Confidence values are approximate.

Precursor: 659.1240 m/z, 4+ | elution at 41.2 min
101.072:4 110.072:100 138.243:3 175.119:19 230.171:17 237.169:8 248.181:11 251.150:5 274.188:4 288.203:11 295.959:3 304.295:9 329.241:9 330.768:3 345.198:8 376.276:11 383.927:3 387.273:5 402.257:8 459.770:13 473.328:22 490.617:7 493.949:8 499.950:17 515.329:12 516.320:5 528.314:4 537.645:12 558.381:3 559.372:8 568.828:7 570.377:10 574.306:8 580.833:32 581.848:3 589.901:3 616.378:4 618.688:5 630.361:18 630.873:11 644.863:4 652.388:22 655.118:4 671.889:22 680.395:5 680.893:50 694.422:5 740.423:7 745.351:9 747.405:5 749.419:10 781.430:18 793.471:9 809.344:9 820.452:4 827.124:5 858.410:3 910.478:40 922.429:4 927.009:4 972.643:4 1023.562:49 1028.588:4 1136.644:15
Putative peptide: [TMT6plex]-TK[TMT6plex]DDLEVTHLIEEHQLVR
Certainty: 0.99
Other possibilities: none close
Modifications: a TMT 6/10/11-plex tag on the N-terminus and a TMT 6/10/11-plex tag on K2 | Molecular formula: C110[13C]8H195N29[15N]2O36 | Calculated monoisotopic mass: 2632.4590 Da | Mass error: +3.0 ppm | Protein match: Ro60, Y RNA binding protein (Ro60, A0ABK0LK12) | Position in protein: 259-276 | Protein's organism: Rattus norvegicus | Observed mass: 2632.467 Da | Order not fixed by the main ion series: T1-D3
Fragment assignments:
- imm. Q, 101.07
- imm. H, 110.07
- y1, 175.12
- whole tag, 230.17
- int HL, 251.15
- y2, 274.19
- y3, 387.27
- b3++, 402.26
- b4++, 459.77
- b9+++, 499.95
- y4, 515.33
- b5++, 516.32
- b10+++, 537.65
- y9++, 568.83
- b6++, 580.83
- b7++, 630.36
- y5, 652.39
- b8-H2O++, 671.89
- b8++, 680.89
- b9-H2O++, 740.42
- b9++, 749.42
- y6, 781.43
- b17+++, 820.45
- y7, 910.48
- y8, 1023.56
- y9, 1136.64

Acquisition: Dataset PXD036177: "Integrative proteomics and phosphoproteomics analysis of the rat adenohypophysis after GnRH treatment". Biological source: Rattus norvegicus. Proteolytic enzyme: trypsin. The fragmentation method was HCD, and the measurements were made on Q Exactive HF.